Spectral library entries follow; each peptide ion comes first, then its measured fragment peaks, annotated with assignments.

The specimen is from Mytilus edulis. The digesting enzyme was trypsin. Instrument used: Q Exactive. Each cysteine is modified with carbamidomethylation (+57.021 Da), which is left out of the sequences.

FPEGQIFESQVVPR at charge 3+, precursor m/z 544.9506
1. (120.080,999) = imm(F)
2. (129.102,276)
3. (130.086,166)
4. (136.075,301)
5. (143.117,111)
6. (147.112,202)
7. (159.090,44)
8. (169.133,60) = VP-CO internal
9. (171.148,56)
10. (173.128,59)
11. (175.119,299) = y1
12. (185.165,48)
13. (186.086,55) = GQ internal
14. (187.144,598)
15. (197.128,59) = VP internal
16. (199.179,51)
17. (201.122,63)
18. (211.143,62)
19. (212.139,48)
20. (215.138,131)
21. (216.097,151) = SQ internal
22. (223.154,47)
23. (225.097,45)
24. (227.102,54) = PE internal
25. (227.174,54)
26. (233.163,56)
27. (246.180,47)
28. (249.158,48)
29. (251.148,50)
30. (255.144,282) = y2-NH3
31. (272.171,381) = y2
32. (277.116,51) = FE internal
33. (284.122,122) = PEG internal
34. (301.149,65)
35. (371.239,295) = y3
36. (412.181,253) = PEGQ internal
37. (448.216,147)
38. (456.315,144)
39. (470.306,672) = y4
40. (480.250,46)
41. (497.267,45)
42. (525.266,121) = PEGQI internal
43. (531.255,46) = a5
44. (559.246,339) = b5
45. (560.259,52)
46. (581.337,203) = y5-NH3
47. (590.309,46)
48. (598.365,221) = y5
49. (627.310,57)
50. (644.339,209) = a6
51. (655.313,61) = b6-NH3
52. (668.373,56) = y6-NH3
53. (672.332,396) = b6
54. (683.353,44)
55. (685.400,420) = y6
56. (703.346,47)
57. (796.427,138) = y7-H2O
58. (806.390,57)
59. (814.442,237) = y7
60. (819.395,138) = b7
61. (837.411,130)
62. (890.490,65)
63. (950.480,59)
64. (961.513,44) = y8
Estimated probability: 99%

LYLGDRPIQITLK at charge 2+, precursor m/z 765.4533
1. (110.071,92)
2. (120.080,224)
3. (129.102,570) = y1-H2O
4. (130.086,373) = y1-NH3
5. (136.075,999) = imm(Y)
6. (143.117,85)
7. (147.112,727) = y1
8. (183.149,73)
9. (187.143,175) = IT-CO internal
10. (197.128,85) = IT-H2O internal
11. (199.180,90)
12. (201.122,50)
13. (215.138,91) = IT internal
14. (226.118,51)
15. (233.165,53)
16. (249.159,953) = a2
17. (258.144,199)
18. (260.196,359) = y2
19. (277.154,624) = b2
20. (286.139,377) = LGD internal
21. (339.203,52) = PIQ internal
22. (361.243,337) = y3
23. (371.228,85)
24. (442.277,95)
25. (472.251,53)
26. (474.327,102) = y4
27. (518.289,135)
28. (528.792,263) = b9²⁺
29. (627.379,85) = y11²⁺
30. (635.860,52) = b11²⁺
31. (667.351,92)
32. (708.907,101) = y12²⁺
33. (718.386,128) = b6
34. (756.451,49) = parent-H2O²⁺
35. (763.402,89)
36. (780.431,213)
37. (805.366,173)
38. (809.389,97)
39. (812.522,49) = y7
40. (832.377,77)
41. (863.470,126)
42. (900.522,110) = a8
43. (928.530,184) = b8
44. (943.502,50)
45. (968.429,213)
46. (968.625,94) = y8
47. (976.553,166)
48. (994.566,145)
49. (1028.585,140) = a9
50. (1056.580,621) = b9
51. (1123.639,119) = y10-NH3
52. (1131.487,297)
53. (1140.668,279) = y10
54. (1141.668,615) = a10
55. (1142.654,253)
56. (1169.663,281) = b10
57. (1226.693,142)
58. (1242.716,228) = a11
59. (1252.700,287) = b11-H2O
60. (1253.748,347) = y11
61. (1270.709,420) = b11
62. (1355.810,307)
63. (1356.793,222)
64. (1383.801,198) = b12
Estimated probability: 99%

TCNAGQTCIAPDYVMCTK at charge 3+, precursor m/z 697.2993
1. (147.112,123) = y1
2. (175.118,67)
3. (185.092,70) = PD-CO internal
4. (213.087,311) = PD internal
5. (214.118,53)
6. (223.154,50)
7. (230.150,55) = y2-H2O
8. (234.090,51) = a2
9. (246.126,68) = CI-CO internal
10. (248.160,142) = y2
11. (251.149,139)
12. (262.085,304) = b2
13. (272.170,173)
14. (274.121,51) = CI internal
15. (284.125,49) = APD internal
16. (316.625,52)
17. (346.225,52)
18. (358.145,182)
19. (366.657,123)
20. (376.154,313)
21. (376.219,66)
22. (383.192,62)
23. (392.653,211)
24. (408.190,342) = y3
25. (447.164,177) = b4
26. (447.223,160)
27. (475.221,235) = PDYV internal
28. (487.161,46) = b5-NH3
29. (489.240,45)
30. (504.185,127) = b5
31. (507.223,188) = y8²⁺
32. (521.214,118) = y4-H2O
33. (530.260,68)
34. (539.230,625) = y4
35. (540.226,65)
36. (541.240,65)
37. (597.287,51)
38. (606.251,63)
39. (615.221,125) = b6-NH3
40. (632.244,176) = b6
41. (638.300,232) = y5
42. (713.376,64)
43. (715.282,140) = b7-H2O
44. (733.289,66) = b7
45. (767.281,57)
46. (785.292,65)
47. (786.428,48)
48. (801.360,286) = y6
49. (802.348,159)
50. (803.340,52)
51. (804.365,57)
52. (850.425,54)
53. (875.308,57) = b8-H2O
54. (876.306,121)
55. (893.315,106) = b8
56. (916.387,379) = y7
57. (954.406,69)
58. (993.523,47)
59. (1013.440,999) = y8
60. (1032.516,58)
61. (1084.480,281) = y9
62. (1118.601,45)
63. (1145.603,118)
64. (1197.563,68) = y10
Estimated probability: 99%

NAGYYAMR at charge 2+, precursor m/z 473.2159
1. (70.029,69)
2. (70.065,346)
3. (72.081,645)
4. (74.060,170)
5. (84.045,324)
6. (84.081,750)
7. (86.097,994)
8. (87.055,280) = a1
9. (88.039,500)
10. (98.023,78)
11. (99.055,86)
12. (101.071,89)
13. (102.055,196)
14. (104.053,83) = imm(M)
15. (110.071,280)
16. (112.087,73) = imm(R-NH3)
17. (113.071,211)
18. (115.050,75)
19. (120.081,377)
20. (129.102,848)
21. (130.086,132)
22. (136.075,879) = imm(Y)
23. (141.065,355)
24. (143.117,69)
25. (147.112,235)
26. (158.092,999) = a2
27. (159.092,99)
28. (169.060,124) = b2-NH3
29. (169.133,76)
30. (175.118,614) = y1
31. (185.164,84)
32. (186.087,584) = b2
33. (193.097,70)
34. (201.123,87)
35. (209.102,87)
36. (226.081,104) = b3-NH3
37. (233.131,126)
38. (243.109,113) = b3
39. (244.165,175)
40. (260.196,70)
41. (261.125,66)
42. (289.133,136) = y2-NH3
43. (302.113,100)
44. (306.158,86) = y2
45. (360.170,109) = y3-NH3
46. (361.197,65)
47. (363.187,88)
48. (377.195,407) = y3
49. (384.153,125) = GYY internal
50. (421.186,93)
51. (432.233,98)
52. (456.189,90)
53. (513.313,109)
54. (515.254,81)
55. (540.258,612) = y4
56. (644.299,171)
57. (675.317,88)
58. (685.399,127)
59. (703.310,149)
60. (704.398,125)
61. (760.342,852) = y6
62. (831.376,107) = y7
63. (832.474,82)
64. (841.366,316)
Estimated probability: 99%

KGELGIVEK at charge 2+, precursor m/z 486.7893
1. (70.065,152)
2. (72.081,136) = imm(V)
3. (74.060,59)
4. (84.045,97) = imm(E-H2O)
5. (84.081,999) = imm(K-NH3)
6. (86.096,276) = imm(L/I)
7. (87.055,36)
8. (101.071,47)
9. (101.107,54) = a1
10. (102.055,100) = imm(E)
11. (110.071,30)
12. (120.080,75)
13. (129.102,543) = y1-H2O
14. (130.086,140) = y1-NH3
15. (136.075,101)
16. (143.117,17)
17. (147.112,158) = y1
18. (173.128,74)
19. (175.118,93)
20. (183.148,32)
21. (199.179,38)
22. (209.127,32)
23. (211.142,16)
24. (221.127,249)
25. (226.118,40)
26. (226.154,51)
27. (227.174,44)
28. (233.127,131)
29. (240.133,68)
30. (244.128,51)
31. (249.121,16)
32. (258.143,104) = y2-H2O
33. (261.122,43)
34. (261.154,145)
35. (276.154,68) = y2
36. (292.198,74)
37. (310.211,33)
38. (357.175,20) = GELG internal
39. (371.206,53)
40. (375.223,40) = y3
41. (399.224,15) = GIVE internal
42. (442.266,15)
43. (468.252,34) = b5-NH3
44. (470.257,17)
45. (477.298,18)
46. (477.793,18)
47. (478.276,54) = parent-NH3²⁺
48. (545.325,36) = y5
49. (554.327,53)
50. (570.353,42)
51. (583.391,297)
52. (588.367,46)
53. (598.351,53) = b6
54. (611.347,51)
55. (658.410,39) = y6
56. (669.423,34) = a7
57. (697.422,33) = b7
58. (723.370,17)
59. (725.388,75)
60. (728.328,18)
61. (746.449,99)
62. (826.468,33) = b8
63. (843.503,250)
64. (844.494,195)
Estimated probability: 99%